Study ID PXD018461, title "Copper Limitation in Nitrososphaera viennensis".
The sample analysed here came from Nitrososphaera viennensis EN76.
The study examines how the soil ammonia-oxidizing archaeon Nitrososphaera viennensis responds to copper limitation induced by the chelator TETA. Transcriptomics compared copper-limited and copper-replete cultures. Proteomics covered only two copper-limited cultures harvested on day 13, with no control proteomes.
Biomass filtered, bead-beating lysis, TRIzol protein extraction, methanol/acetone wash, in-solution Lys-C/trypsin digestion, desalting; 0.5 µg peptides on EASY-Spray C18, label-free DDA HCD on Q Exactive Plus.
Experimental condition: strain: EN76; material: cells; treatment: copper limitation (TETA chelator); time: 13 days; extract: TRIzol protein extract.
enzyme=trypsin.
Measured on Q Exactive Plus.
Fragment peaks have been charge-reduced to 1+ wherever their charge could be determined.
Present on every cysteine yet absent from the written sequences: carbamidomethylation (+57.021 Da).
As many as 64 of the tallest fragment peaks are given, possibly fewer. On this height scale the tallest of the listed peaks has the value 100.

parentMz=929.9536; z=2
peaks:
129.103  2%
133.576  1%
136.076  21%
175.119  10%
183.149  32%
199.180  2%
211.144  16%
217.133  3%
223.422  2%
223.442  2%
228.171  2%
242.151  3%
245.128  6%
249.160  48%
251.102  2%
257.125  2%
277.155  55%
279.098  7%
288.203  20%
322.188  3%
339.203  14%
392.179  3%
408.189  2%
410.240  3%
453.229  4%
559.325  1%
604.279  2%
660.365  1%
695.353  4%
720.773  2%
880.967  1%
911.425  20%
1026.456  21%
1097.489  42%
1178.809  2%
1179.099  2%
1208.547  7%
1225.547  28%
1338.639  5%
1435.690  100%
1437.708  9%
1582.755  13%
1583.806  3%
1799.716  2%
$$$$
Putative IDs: {"IYFPIQADSELEMFR": "almost certain, 99%"}
Modified residues: none
Calculated monoisotopic mass: 1857.8971 Da
Share of listed intensity explained: 86%
Backbone bonds with an ion: 11 of 14
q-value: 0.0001
Source protein: Putative urease accessory protein UreE (ureE, A0A060HR96)
Species: Nitrososphaera viennensis
Neutral mass: 1857.893 Da
Annotation:
* 175.119 = y1
* 322.188 = y2
* 453.229 = y3
* 695.353 = y5
* 911.425 = y7
* 1026.456 = y8
* 1097.489 = y9
* 1225.547 = y10
* 1338.639 = y11
* 1435.690 = y12
* 1582.755 = y13
* 277.155 = b2
* 604.279 = y10-H2O++
* 249.160 = a2
* 183.149 = internal PI-CO
* 211.144 = internal PI
* 217.133 = internal FP-CO
* 242.151 = internal IQ
* 245.128 = internal FP
* 339.203 = internal PIQ
* 408.189 = internal YFP
* 410.240 = internal PIQA
* 136.076 = immonium Y